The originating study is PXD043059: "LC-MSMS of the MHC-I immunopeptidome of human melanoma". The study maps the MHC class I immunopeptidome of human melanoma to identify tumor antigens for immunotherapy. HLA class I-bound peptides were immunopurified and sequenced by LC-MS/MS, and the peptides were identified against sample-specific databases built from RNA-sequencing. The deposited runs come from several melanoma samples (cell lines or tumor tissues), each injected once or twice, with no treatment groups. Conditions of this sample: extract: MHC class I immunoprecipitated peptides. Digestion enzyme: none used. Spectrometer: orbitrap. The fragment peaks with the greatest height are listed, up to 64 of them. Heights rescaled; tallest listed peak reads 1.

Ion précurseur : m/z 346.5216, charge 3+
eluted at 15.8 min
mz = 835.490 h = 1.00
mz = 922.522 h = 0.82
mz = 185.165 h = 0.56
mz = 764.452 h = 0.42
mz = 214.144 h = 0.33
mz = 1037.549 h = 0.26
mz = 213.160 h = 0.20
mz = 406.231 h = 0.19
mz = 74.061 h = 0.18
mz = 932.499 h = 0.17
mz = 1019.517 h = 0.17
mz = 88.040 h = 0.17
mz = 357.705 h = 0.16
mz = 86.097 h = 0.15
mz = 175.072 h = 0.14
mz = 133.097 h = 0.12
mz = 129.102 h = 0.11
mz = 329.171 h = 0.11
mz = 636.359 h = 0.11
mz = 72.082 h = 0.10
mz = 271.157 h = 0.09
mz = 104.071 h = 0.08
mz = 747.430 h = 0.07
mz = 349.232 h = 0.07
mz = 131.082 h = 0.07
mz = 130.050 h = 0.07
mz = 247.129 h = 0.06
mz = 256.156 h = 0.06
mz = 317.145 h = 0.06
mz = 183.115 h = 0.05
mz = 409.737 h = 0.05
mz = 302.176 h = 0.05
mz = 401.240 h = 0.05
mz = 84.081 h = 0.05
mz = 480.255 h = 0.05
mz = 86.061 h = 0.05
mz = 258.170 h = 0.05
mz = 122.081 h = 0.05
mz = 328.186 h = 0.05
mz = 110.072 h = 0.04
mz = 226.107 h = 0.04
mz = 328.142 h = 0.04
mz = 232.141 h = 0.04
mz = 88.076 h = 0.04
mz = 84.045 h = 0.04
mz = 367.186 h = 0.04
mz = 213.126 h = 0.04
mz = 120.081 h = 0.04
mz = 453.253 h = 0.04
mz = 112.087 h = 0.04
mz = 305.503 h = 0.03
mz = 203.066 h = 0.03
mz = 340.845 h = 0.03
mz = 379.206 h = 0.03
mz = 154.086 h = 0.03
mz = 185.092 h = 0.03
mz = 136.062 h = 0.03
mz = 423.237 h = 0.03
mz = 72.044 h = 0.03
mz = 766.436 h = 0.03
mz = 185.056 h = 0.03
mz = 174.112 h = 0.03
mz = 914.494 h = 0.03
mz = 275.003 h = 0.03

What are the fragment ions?
Imm-T (74.06), Imm-K-NH3 (84.08), a1 (88.04), Imm-R-NH3 (112.09), Imm-F (120.08), a2 (175.07), b2-H2O (185.06), b2 (203.07), y2 (232.14), p-NH3+++ (340.85), y3 (379.21), y7-NH3++ (409.74), y8-NH3++ (453.25), y4 (480.26), y5 (636.36), y6-NH3 (747.43), y6 (764.45), y7 (835.49), y8 (922.52), p (1037.55)

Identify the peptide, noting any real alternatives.
DSAKRTFGR
Confidence in the match: 0.99

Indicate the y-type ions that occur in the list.
y2, y3, y4, y5, y6, y7 and y8.

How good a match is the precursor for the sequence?
The calculated m/z is 346.5211, so the error is +1.5 ppm.

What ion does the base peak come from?
The peak at m/z 835.490 comes from y7, that is, the last 7 residues (AKRTFGR), charge 1+.

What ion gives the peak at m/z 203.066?
m/z 203.066, ion b2, the first 2 residues (DS), charge 1+.